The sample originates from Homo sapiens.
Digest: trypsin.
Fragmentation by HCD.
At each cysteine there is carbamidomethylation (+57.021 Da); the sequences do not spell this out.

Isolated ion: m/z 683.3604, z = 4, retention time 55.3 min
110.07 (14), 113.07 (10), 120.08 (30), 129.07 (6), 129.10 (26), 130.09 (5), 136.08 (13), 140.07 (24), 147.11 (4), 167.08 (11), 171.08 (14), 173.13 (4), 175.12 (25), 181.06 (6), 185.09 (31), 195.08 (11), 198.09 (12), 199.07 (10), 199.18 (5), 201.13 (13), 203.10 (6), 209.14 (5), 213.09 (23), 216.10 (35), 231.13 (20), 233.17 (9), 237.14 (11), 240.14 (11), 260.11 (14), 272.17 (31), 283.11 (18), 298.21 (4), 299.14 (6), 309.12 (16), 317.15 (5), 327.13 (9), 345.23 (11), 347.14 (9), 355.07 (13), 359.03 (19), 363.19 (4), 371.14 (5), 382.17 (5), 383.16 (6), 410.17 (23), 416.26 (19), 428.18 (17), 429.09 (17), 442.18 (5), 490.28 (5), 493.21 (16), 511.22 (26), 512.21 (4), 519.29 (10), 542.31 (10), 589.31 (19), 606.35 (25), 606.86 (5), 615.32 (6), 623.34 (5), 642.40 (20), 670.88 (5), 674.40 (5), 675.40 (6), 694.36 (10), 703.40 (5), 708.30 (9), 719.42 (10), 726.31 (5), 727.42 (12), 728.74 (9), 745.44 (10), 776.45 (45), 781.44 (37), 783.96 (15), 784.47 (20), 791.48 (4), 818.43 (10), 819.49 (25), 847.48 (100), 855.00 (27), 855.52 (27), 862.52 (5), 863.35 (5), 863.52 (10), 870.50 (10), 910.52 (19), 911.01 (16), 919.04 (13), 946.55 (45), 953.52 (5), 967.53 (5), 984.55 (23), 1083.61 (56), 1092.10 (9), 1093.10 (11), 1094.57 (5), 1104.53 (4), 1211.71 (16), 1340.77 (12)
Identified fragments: 130.09 = y3+++; 175.12 = y1; 203.10 = a2; 213.09 = b2-H2O; 542.31 = y11++; 670.88 = y13++; 727.42 = y14++; 783.96 = y15++; 784.47 = y15++ iso1; 819.49 = y16++; 855.00 = y17++; 910.52 = y18-NH3++; 919.04 = y18++; 953.52 = y10-NH3; 984.55 = y19++; 1083.61 = y21-NH3++; 1092.10 = y21++; 1211.71 = y12; 1340.77 = y13
Matches: {"ETN[Deamidated]TTSQMQAALLEKLVGGQAGLGRR": 0.50, "ETNTTSQMQAALLEKLVGGQAGLGRR as its M+1 isotope": 0.25, "ETNTTSQ[Deamidated]MQAALLEKLVGGQAGLGRR": 0.20}
Protein match: EMILIN-1 (EMILIN1, Q9Y6C2) | Residues: 764-789 | Protein's organism: Homo sapiens